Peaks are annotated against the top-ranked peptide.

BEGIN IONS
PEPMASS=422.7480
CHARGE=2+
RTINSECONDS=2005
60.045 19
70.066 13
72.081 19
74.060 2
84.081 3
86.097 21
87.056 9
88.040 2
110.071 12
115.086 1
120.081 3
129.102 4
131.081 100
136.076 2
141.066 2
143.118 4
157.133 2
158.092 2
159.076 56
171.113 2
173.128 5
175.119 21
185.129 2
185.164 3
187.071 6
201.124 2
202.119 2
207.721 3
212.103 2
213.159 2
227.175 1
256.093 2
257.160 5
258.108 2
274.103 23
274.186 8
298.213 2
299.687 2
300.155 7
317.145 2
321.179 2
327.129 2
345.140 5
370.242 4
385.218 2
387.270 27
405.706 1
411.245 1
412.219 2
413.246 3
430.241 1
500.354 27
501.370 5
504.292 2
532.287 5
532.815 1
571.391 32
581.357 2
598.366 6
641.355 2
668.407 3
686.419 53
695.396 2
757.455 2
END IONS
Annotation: y1 +R 175.119, y2 +V 274.186, y3 +L 387.270, y4 +L 500.354, y5 +A 571.391, y6 +D 686.419, y7 +A 757.455, b2 +SA 159.076, b3 +D 274.103, b4 +A 345.140, y1-NH3 158.092, y2-NH3 257.160, y3-NH3 370.242, y6-H2O 668.407, b2-H2O 141.066, b3-H2O 256.093, b4-H2O 327.129, a1 60.045, a2 131.081, a4 317.145, int AL-CO 157.133, int AL 185.129, int LV-CO 185.164, int AD 187.071, int LV 213.159, int LL 227.175, int ADA 258.108, int ALL 298.213, int DAL 300.155, imm(V) 72.081, imm(L/I) 86.097, imm(D) 88.040
Likeliest peptide: SADALLVR 98%
Chemical formula: C36H65N11O12 | Monoisotopic mass: 843.4814 Da | Precursor error: +0.0 ppm | Intensity explained: 81% | Backbone bonds with an ion: 7 of 7 | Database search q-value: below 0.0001 | Precursor neutral mass: 843.481 Da | Residues whose order the peaks leave open: none

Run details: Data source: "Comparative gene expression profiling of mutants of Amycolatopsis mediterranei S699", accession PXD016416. Sample origin: Amycolatopsis mediterranei S699. Sample conditions: material: cells. Protein digestion was performed with trypsin. Data were collected on Q Exactive.